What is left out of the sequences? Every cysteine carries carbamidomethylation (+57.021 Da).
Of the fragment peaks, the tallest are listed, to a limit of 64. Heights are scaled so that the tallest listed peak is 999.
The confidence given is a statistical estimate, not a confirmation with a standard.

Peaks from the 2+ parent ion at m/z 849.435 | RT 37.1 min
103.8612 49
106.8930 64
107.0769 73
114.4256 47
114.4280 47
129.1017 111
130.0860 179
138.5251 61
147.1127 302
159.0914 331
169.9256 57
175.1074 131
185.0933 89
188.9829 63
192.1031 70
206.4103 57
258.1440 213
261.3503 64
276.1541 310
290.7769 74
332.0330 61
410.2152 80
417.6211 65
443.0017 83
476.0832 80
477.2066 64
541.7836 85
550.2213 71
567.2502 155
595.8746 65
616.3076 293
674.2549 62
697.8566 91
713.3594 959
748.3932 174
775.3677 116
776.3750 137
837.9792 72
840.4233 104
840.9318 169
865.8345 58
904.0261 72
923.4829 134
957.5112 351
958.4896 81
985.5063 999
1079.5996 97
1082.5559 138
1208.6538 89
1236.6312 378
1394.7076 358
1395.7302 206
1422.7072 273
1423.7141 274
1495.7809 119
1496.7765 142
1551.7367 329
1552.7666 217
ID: TTTWERPLPPGWEK, 99%
Calculated mass: 1696.8573 Da
Bonds covered: 10 of 13
Species: Homo sapiens
Peak labels:
129.1017 → y1-H2O
130.0860 → y1-NH3
147.1127 → y1
159.0914 → W immonium
175.1074 → a2
185.0933 → b2-H2O
258.1440 → y2-H2O
276.1541 → y2
541.7836 → b9++
567.2502 → int(PPGWE)
616.3076 → y5
697.8566 → y11++
713.3594 → y6
748.3932 → y12++
775.3677 → b6
776.3750 → b13++
840.4233 → precursor-H2O++
840.9318 → precursor-NH3++
923.4829 → y8
957.5112 → a8
985.5063 → b8
1079.5996 → y9
1082.5559 → b9
1208.6538 → y10
1236.6312 → b11
1394.7076 → y11
1422.7072 → b12
1423.7141 → b12 M+1
1495.7809 → y12
1496.7765 → y12 M+1
1551.7367 → b13

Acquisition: Organism: Homo sapiens. The protease used was trypsin. Dissociation method: HCD.